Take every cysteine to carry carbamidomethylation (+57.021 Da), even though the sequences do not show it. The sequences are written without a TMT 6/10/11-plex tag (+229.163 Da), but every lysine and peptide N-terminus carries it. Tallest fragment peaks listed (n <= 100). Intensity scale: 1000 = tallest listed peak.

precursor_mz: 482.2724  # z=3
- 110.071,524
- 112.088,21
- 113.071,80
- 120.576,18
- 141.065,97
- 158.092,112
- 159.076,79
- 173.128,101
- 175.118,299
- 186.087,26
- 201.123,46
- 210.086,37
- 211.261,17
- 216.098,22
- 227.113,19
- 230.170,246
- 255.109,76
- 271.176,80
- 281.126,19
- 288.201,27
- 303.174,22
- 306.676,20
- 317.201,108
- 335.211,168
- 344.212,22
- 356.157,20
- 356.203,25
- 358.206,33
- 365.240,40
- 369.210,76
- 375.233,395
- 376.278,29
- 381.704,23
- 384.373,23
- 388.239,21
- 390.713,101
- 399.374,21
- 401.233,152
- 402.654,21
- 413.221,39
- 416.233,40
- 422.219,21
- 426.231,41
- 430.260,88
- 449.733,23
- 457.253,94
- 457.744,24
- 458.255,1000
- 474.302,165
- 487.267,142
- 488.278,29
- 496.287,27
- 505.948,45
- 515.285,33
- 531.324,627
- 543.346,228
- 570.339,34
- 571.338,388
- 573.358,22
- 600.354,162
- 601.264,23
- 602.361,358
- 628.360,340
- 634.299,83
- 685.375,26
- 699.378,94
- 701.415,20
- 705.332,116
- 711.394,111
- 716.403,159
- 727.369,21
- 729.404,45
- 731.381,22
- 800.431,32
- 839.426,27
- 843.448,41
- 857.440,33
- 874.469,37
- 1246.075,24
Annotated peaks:
112.088	imm R-NH3
141.065	GT-H2O internal
158.092	y1-NH3
159.076	GT internal
173.128	SI-CO internal
175.118	y1
186.087	NA internal
201.123	SI internal
216.098	TN internal
230.170	whole tag
271.176	y2-NH3
288.201	y2
344.212	b1
358.206	y3-NH3
375.233	y3
401.233	b2
430.260	a3
458.255	b3
474.302	y4
531.324	y5
543.346	a4
571.338	b4
602.361	y6
628.360	b5
699.378	y7-NH3
701.415	a6
711.394	b6-H2O
716.403	y7
729.404	b6
800.431	y8-NH3
843.448	b7
857.440	y9-NH3
874.469	y9
Potential peptides:
- NGGIGTNAGVSIR | 99%
PTMs: only the fixed ones
Calculated mass: 1443.7997 Da
Bonds covered: 12 of 12
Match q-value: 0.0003
From protein: TonB-dependent receptor (D0Y83_00290, A0A5P6N7C1)
Species: Qipengyuania flava

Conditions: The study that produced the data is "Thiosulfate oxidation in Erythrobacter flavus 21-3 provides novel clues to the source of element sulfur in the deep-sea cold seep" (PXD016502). Taxonomy: Qipengyuania flava. The sample: strain: 21-3; genome: CP032228; material: cells; genotype: wild type; medium: 2216E marine broth in artificial seawater. Proteolytic enzyme: trypsin. MS2 spectra: HCD, acquired on Q Exactive Plus.